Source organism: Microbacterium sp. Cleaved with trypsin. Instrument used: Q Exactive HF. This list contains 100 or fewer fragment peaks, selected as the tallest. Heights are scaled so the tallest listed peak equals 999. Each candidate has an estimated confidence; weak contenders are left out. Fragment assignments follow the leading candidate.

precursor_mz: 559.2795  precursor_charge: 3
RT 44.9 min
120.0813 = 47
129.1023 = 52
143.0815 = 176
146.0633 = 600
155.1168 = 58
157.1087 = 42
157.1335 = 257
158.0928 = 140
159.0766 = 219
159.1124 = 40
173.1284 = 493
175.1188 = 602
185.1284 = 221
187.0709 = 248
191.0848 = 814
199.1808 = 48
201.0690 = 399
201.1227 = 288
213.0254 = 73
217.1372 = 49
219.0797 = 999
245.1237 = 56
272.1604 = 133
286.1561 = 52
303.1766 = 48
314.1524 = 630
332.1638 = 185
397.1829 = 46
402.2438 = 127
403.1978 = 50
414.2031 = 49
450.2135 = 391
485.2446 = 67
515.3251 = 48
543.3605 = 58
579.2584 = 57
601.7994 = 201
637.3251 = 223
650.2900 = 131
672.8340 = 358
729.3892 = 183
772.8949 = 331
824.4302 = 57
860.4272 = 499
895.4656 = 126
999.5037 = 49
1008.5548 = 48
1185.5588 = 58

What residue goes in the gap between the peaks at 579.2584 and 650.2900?
Delta = 71.0316; match: alanine (A) (residue mass 71.0371).

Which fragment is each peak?
175.1188  y_1 +R
450.2135  y_4 +MGS
579.2584  y_5 +E
650.2900  y_6 +A
860.4272  y_8 +PL
601.7994  y_11^2 +GER
637.3251  y_12^2 +A
672.8340  y_13^2 +A
729.3892  y_14^2 +I
772.8949  y_15^2 +S
219.0797  b_2 +MS
332.1638  b_3 +I
403.1978  b_4 +A
157.1087  y_1-H2O
158.0928  y_1-NH3
245.1237  y_2-NH3
999.5037  y_9-NH3
1185.5588  y_11-NH3
201.0690  b_2-H2O
314.1524  b_3-H2O
191.0848  a_2
143.0815  int. AA
157.1335  int. IA-CO
159.0766  int. GE-CO
173.1284  int. SI-CO
185.1284  int. IA
187.0709  int. GE
201.1227  int. SI
272.1604  int. SIA

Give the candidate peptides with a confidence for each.
MSIAAGERPLAEMGSR, firm, 99%